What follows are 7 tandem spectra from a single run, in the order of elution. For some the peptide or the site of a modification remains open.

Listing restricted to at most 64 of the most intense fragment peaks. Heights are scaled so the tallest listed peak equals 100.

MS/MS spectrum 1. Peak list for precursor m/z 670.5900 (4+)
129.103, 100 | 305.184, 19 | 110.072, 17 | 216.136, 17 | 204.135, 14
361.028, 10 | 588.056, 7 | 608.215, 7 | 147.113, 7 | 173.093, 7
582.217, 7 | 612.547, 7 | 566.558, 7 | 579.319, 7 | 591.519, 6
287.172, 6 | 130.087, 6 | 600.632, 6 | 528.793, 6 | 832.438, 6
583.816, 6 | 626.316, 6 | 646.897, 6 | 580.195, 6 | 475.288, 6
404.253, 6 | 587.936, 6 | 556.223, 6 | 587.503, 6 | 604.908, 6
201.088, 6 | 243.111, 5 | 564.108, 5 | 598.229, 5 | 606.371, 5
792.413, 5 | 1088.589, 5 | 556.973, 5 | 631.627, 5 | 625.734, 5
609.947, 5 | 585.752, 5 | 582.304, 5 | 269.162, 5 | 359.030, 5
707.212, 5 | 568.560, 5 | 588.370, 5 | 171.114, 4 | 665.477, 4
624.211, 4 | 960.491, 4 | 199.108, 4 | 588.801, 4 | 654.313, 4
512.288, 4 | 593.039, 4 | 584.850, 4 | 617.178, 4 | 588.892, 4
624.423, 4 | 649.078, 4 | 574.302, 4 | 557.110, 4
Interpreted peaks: 110.072 = immonium H, 129.103 = y1-H2O, 130.087 = y1-NH3, 147.113 = y1, 199.108 = b2-NH3, 204.135 = y2, 216.136 = b2, 269.162 = b3-H2O, 287.172 = b3, 305.184 = y3, 404.253 = y4, 475.288 = y5, 574.302 = y16+++, 588.370 = y6, 792.413 = y15++, 832.438 = y8, 960.491 = y9, 1088.589 = y10
Likeliest peptide: SKAEGGQ[Deamidated]SAAAHSAHTVKQEDIAVTGK (prob. 0.65) or SKAEGGQSAAAHSAHTVKQEDIAVTGK via the M+1 peak (prob. 0.35)
The 1 Da shift has two readings: isotope or deamidation.

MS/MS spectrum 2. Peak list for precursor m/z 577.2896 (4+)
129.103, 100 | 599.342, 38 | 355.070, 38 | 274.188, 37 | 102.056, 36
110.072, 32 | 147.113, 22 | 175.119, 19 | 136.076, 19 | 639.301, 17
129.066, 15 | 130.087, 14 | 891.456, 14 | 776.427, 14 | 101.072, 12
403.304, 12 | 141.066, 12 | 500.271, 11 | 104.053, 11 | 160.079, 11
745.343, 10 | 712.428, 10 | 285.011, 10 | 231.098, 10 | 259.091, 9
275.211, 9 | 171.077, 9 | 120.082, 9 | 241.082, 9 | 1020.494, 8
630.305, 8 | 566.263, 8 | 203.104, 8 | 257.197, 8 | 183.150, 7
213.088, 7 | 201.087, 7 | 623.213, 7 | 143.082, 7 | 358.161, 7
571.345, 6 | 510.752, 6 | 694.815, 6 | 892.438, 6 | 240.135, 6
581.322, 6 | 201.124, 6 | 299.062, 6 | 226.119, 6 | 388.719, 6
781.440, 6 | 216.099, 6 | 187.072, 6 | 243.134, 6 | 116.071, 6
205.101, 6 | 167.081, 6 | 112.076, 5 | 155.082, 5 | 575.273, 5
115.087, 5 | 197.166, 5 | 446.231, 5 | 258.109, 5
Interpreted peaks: 102.056 = immonium E, 129.103 = y1-H2O, 130.087 = y1-NH3, 147.113 = y1, 257.197 = y2-H2O, 258.109 = internal EGA, 275.211 = y2, 358.161 = internal EEV, 388.719 = y7++, 403.304 = y3, 446.231 = y8++, 500.271 = b4, 510.752 = y9++, 566.263 = y10-H2O++, 571.345 = a5, 575.273 = y10++, 581.322 = b5-H2O, 599.342 = b5, 630.305 = y12-H2O++, 639.301 = y12++, 694.815 = y13-H2O++, 712.428 = b6, 745.343 = y14-H2O++, 776.427 = y7, 781.440 = b7-H2O, 891.456 = y8, 1020.494 = y9
Likeliest peptide: KLEEVLSTEGAEEN[Deamidated]GNSDKKK (prob. 0.99)

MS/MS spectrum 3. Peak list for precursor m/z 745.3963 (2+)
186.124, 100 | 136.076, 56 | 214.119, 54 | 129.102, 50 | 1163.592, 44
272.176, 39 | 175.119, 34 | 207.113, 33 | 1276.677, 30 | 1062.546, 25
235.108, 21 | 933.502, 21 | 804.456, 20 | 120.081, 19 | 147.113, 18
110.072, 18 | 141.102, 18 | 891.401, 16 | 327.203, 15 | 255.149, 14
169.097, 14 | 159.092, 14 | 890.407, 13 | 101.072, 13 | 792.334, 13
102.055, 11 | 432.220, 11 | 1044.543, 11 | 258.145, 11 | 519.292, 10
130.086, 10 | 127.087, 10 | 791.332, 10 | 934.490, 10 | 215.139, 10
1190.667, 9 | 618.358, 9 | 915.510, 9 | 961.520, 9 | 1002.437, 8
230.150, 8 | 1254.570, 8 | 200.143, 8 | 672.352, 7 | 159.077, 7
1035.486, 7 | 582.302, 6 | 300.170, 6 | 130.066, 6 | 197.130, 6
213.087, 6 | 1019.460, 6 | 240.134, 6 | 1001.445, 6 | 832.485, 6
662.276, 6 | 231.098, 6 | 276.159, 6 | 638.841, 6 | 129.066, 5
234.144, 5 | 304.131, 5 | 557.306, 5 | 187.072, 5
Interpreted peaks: 102.055 = immonium E, 129.102 = y1-H2O, 130.086 = y1-NH3, 147.113 = y1, 186.124 = a2, 214.119 = b2, 234.144 = y2, 327.203 = b3, 519.292 = y4, 582.302 = y10++, 618.358 = y5, 638.841 = y11++, 804.456 = y7, 933.502 = y8, 1044.543 = y9-H2O, 1062.546 = y9, 1163.592 = y10, 1276.677 = y11
Likeliest peptide: NVLTEESVVRESK (prob. 0.99)

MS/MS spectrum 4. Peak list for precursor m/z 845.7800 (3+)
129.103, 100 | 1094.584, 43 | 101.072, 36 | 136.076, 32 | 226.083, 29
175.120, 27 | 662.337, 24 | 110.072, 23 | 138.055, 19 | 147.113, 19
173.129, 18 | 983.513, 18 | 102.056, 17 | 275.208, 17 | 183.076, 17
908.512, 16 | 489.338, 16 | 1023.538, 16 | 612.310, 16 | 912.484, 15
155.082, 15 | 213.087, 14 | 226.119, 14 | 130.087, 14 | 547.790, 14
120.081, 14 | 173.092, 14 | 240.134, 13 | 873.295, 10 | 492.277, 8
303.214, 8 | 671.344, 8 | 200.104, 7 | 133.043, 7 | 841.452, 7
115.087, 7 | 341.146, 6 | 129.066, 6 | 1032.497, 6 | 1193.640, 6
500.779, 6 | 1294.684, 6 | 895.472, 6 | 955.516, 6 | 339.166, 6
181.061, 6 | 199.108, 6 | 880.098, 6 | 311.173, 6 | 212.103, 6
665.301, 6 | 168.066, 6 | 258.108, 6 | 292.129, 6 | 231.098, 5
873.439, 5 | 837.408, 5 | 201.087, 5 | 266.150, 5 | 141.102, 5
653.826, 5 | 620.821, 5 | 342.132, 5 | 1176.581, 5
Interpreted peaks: 101.072 = immonium Q, 102.056 = a1, 129.103 = y1-H2O, 130.087 = y1-NH3, 136.076 = immonium Y, 147.113 = y1, 173.092 = a2, 183.076 = b2-H2O, 200.104 = internal AQ, 201.087 = b2, 213.087 = internal ET-H2O, 231.098 = internal ET, 258.108 = internal QE, 275.208 = y2, 292.129 = internal YQ, 489.338 = y4, 547.790 = y9++, 612.310 = b11-NH3++, 620.821 = b11++, 662.337 = b12-H2O++, 671.344 = b12++, 841.452 = b7, 895.472 = b8-NH3, 908.512 = y7, 912.484 = b8, 983.513 = b9, 1023.538 = y8, 1094.584 = y9, 1193.640 = y10, 1294.684 = y11
Likeliest peptide: EAQKRVEAAQETVADYQQTIKK via the M+1 peak (prob. 0.90)

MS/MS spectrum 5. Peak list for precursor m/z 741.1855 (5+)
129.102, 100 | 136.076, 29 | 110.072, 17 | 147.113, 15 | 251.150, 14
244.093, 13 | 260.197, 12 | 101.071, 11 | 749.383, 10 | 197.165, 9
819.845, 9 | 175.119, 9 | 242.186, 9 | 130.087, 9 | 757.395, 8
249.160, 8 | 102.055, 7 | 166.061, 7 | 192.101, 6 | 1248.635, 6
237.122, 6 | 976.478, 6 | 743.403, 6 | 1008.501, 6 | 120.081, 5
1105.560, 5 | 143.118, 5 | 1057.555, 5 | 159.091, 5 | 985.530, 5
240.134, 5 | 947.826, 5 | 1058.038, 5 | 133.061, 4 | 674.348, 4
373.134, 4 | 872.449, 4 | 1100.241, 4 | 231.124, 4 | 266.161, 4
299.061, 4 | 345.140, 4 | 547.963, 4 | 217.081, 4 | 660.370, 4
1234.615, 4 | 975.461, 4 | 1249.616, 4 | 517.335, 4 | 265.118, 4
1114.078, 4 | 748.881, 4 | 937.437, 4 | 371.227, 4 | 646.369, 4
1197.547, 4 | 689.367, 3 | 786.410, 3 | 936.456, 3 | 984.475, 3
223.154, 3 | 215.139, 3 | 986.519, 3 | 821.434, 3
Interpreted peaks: 101.071 = immonium Q, 102.055 = immonium E, 110.072 = immonium H, 129.102 = y1-H2O, 130.087 = y1-NH3, 136.076 = immonium Y, 147.113 = y1, 242.186 = b2, 260.197 = y2, 345.140 = internal TDQ, 371.227 = y3-H2O, 373.134 = internal NEE, 517.335 = y4, 547.963 = y13+++, 646.369 = y5, 674.348 = b11++, 748.881 = y12-NH3++, 749.383 = b6, 757.395 = y12++, 786.410 = b13-NH3++, 821.434 = y13++, 1105.560 = b9, 1114.078 = y18++, 1248.635 = y10
Likeliest peptide: KIYTDQLNEEIKLVEEDKHKSEEEKEKEIK (prob. 0.90)

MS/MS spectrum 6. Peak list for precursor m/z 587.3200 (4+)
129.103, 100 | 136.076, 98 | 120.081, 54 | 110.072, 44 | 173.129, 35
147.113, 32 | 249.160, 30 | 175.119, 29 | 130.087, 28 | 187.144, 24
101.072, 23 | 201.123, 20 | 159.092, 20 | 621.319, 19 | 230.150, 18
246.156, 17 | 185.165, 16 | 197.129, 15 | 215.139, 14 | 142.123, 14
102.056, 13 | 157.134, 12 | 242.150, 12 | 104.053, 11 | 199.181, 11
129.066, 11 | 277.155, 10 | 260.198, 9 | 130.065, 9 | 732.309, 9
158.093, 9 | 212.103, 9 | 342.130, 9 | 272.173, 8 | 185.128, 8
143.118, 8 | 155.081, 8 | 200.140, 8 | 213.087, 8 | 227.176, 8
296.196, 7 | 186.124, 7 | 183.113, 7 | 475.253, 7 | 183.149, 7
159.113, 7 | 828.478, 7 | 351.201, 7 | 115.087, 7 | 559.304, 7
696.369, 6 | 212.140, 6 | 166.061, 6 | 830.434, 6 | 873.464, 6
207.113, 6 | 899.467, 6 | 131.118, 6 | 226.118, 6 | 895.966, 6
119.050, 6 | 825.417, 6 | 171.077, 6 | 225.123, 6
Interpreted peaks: 101.072 = immonium Q, 102.056 = immonium E, 104.053 = immonium M, 110.072 = immonium H, 129.103 = y1-H2O, 130.087 = y1-NH3, 147.113 = y1, 187.144 = a2, 197.129 = b2-H2O, 215.139 = b2, 260.198 = y2, 296.196 = b3-H2O, 696.369 = y6, 825.417 = y7, 830.434 = y14++, 895.966 = y15++
Likeliest peptide: LTVLQ[Deamidated]MTHNKLLQEHNNALK (prob. 0.70) or LTVLQMTHN[Deamidated]KLLQEHNNALK (prob. 0.10) or LTVLQMTHNKLLQEHNNALK via the M+1 peak (prob. 0.05) or LTVLQMTHNKLLQ[Deamidated]EHNNALK (prob. 0.05)

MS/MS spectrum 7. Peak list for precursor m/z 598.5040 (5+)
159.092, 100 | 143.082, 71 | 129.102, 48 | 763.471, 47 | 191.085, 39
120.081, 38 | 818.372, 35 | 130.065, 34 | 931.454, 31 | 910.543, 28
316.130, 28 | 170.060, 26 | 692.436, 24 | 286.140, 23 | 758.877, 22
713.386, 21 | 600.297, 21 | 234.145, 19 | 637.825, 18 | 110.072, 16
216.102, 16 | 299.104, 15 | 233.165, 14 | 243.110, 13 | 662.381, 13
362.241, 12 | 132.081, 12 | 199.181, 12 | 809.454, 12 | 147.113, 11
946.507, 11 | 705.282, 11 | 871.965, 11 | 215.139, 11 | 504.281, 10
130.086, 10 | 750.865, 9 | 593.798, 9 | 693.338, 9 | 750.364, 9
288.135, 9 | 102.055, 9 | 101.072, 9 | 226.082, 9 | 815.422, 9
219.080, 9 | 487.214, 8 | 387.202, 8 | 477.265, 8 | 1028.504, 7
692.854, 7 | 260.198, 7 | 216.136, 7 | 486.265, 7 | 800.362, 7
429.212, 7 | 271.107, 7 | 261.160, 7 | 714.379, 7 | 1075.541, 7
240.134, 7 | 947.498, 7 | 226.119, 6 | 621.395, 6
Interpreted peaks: 101.072 = immonium Q, 102.055 = immonium E, 110.072 = immonium H, 120.081 = immonium F, 129.102 = y1-H2O, 130.086 = y1-NH3, 147.113 = y1, 159.092 = immonium W, 191.085 = a2, 216.136 = y2-H2O, 219.080 = b2, 234.145 = y2, 243.110 = internal NQ, 288.135 = internal WE-CO, 316.130 = internal WE, 362.241 = y3, 429.212 = internal IWE, 477.265 = y4, 593.798 = y10-NH3++, 637.825 = y11++, 662.381 = y6, 692.854 = y12-H2O++, 693.338 = y12-NH3++, 705.282 = b7, 750.364 = y13-NH3++, 750.865 = y13-NH3++ iso1, 758.877 = y13++, 800.362 = b8-H2O, 809.454 = y7, 815.422 = y14++, 818.372 = b8, 871.965 = y15++, 931.454 = b9, 946.507 = y8, 1075.541 = y9
Likeliest peptide: SMGGKEDLIWELLNQAQEHFGKDKSK (prob. 0.99)

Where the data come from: Taxon: Homo sapiens. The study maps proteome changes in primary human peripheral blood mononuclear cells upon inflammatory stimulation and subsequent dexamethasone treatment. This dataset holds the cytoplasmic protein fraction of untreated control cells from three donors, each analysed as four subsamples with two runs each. Experimental condition: material: peripheral blood mononuclear cells; treatment: untreated control; extract: cytoplasmic proteins; method: LC-MS/MS, Q Exactive. Cleavage enzyme: trypsin. Fragmentation was carried out by HCD.